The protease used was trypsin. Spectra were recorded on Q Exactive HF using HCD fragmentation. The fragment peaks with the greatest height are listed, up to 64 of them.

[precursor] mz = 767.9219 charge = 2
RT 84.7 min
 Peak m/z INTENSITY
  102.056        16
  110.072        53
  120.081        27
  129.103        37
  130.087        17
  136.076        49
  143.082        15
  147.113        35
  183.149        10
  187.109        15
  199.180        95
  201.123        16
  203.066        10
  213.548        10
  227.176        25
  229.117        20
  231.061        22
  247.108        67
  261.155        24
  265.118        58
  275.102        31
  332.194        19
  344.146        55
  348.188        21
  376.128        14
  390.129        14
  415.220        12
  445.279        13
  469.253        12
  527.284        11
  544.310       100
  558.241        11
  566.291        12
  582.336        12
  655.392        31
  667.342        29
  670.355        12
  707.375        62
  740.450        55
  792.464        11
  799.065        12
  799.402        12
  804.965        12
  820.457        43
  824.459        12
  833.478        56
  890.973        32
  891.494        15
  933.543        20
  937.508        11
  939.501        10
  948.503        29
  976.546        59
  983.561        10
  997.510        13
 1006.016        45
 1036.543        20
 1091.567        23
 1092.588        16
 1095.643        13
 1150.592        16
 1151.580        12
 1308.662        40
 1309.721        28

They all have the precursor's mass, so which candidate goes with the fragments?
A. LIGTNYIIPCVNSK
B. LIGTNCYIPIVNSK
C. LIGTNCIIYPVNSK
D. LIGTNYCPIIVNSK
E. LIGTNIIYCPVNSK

LIGTNCIIYPVNSK, choice C. b and y ions matched to peaks: 6 for A, 7 for B, 10 for C, 6 for D and 7 for E.

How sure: 99%
Interpreted peaks:
mz,ion
147.113,y1
348.188,y3
544.310,y5
707.375,y6
820.457,y7
933.543,y8
1036.543,y9
1150.592,y10
1308.662,y12
227.176,b2
129.103,y1-H2O
130.087,y1-NH3
527.284,y5-NH3
199.180,a2
376.128,int(GTNC)
136.076,immonium Y